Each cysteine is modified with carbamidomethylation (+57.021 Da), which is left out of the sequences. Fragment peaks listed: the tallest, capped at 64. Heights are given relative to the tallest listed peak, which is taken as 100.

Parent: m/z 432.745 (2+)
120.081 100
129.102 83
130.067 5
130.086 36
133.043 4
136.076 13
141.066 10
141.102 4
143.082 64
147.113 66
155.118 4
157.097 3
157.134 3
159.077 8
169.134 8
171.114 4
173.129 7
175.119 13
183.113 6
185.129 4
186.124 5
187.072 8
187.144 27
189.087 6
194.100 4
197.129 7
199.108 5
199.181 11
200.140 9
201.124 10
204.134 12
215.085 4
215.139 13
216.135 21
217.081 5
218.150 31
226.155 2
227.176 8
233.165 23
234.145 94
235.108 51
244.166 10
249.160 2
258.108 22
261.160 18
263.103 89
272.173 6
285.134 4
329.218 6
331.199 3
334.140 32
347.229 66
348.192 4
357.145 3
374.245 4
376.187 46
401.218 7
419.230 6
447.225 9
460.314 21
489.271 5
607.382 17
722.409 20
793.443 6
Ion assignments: y1 +K at 147.113, y2 +S at 234.145, y3 +L at 347.229, y4 +I at 460.314, y5 +F at 607.382, y6 +D at 722.409, y7 +A at 793.443, b2 +AA at 143.082, b3 +D at 258.108, y1-H2O at 129.102, y1-NH3 at 130.086, y2-H2O at 216.135, y3-H2O at 329.218, int(AD-CO) at 159.077, int(LS-CO) at 173.129, int(LS-H2O) at 183.113, int(AD) at 187.072, int(IL-CO) at 199.181, int(LS) at 201.124, int(IL) at 227.176, int(FI-CO) at 233.165, int(DF-CO) at 235.108, int(FI) at 261.160, int(DF) at 263.103, int(ADF) at 334.140, int(FIL) at 374.245, int(DFI) at 376.187, int(ADFI) at 447.225, int(DFIL) at 489.271, imm F at 120.081
Top candidate: AADFILSK
Conf.: 0.99
Modified residues: none
Calculated monoisotopic mass: 863.4753 Da
Matched intensity: 79%
Bonds covered: 7 of 7
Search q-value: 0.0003
Protein: Ankyrin repeat protein (TDE_2693, Q73J83)
Position in protein: 629-636
Organism: Treponema denticola
Observed mass: 863.475 Da

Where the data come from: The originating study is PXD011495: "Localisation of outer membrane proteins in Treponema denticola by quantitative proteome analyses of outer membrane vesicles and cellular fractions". The sample was obtained from Treponema denticola ATCC 35405. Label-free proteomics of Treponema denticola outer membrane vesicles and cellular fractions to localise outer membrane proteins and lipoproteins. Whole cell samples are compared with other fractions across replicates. Experimental condition: strain: ATCC 35405. Proteins were digested with trypsin. Mass spectrometer Q Exactive, fragmentation HCD.